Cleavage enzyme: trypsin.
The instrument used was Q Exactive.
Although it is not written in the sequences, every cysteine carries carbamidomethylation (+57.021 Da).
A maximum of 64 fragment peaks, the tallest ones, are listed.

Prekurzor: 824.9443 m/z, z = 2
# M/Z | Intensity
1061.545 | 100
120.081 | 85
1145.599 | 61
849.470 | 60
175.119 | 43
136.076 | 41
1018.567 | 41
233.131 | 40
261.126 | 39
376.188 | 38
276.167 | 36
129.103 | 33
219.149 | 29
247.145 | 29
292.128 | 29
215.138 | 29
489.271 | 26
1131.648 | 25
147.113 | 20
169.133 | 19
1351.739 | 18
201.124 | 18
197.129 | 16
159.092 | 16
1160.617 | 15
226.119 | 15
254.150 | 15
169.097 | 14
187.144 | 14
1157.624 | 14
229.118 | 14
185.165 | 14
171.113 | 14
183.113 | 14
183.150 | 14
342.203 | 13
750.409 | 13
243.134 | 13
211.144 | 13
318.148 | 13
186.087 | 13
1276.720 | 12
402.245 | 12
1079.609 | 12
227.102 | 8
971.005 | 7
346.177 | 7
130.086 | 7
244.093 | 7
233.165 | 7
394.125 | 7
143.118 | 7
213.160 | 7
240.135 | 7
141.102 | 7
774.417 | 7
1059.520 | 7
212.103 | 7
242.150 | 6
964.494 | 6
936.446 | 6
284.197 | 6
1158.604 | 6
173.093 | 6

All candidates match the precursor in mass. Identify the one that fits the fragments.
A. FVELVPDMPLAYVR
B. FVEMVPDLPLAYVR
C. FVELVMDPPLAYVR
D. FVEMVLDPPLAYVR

Choice A (FVELVPDMPLAYVR). Ion matches (b and y): 8 for A, 3 for B, 6 for C and 3 for D.

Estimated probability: 99%
Labelled peaks: 175.12 is y1, 849.47 is y7, 964.49 is y8, 1061.55 is y9, 1160.62 is y10, 247.15 is b2, 376.19 is b3, 489.27 is b4, 219.15 is a2, 342.20 is internal-VEL, 120.08 is imm(F), 136.08 is imm(Y)